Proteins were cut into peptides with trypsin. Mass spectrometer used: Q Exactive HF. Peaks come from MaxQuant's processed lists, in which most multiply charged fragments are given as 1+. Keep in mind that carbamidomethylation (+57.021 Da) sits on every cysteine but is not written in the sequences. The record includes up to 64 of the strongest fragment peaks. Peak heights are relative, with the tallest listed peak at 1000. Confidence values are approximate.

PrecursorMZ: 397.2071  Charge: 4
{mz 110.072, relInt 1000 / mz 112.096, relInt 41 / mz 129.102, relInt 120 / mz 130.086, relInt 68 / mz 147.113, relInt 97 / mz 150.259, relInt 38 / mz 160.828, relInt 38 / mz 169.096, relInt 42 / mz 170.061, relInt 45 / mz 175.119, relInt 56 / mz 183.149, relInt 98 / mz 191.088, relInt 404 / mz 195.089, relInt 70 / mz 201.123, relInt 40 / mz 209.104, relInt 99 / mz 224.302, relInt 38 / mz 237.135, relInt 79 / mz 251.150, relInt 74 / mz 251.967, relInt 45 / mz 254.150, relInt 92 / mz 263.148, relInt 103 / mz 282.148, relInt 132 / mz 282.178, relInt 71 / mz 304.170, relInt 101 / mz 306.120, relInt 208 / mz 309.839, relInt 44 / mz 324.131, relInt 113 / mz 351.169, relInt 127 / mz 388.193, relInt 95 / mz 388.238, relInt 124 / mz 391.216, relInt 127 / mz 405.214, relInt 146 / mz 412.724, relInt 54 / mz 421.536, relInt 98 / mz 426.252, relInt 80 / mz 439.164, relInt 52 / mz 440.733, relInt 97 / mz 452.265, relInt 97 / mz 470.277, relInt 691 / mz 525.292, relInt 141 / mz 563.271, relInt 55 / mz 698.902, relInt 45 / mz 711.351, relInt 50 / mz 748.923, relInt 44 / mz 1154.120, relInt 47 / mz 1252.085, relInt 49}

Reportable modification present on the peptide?
No, none to report.

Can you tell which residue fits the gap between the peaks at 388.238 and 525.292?
It works out to 137.054, which fits histidine (H) (residue mass 137.059).

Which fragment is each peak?
110.07 → Imm-H
175.12 → y1
183.15 → a2
263.15 → y5++
324.13 → internal HAD
388.24 → y4
412.72 → y8++
421.54 → y12+++
525.29 → y5
563.27 → y11++
711.35 → y7

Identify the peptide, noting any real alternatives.
1. LPLHADDLGEHGGVR | 0.99

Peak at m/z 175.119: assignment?
The ion observed at m/z 175.119 is y1. It represents the last residue (R), charge 1+.

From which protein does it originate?
AAA ATPase forming ring-shaped complexes (arc, A0ABY3ZAC1), residues 435 to 449.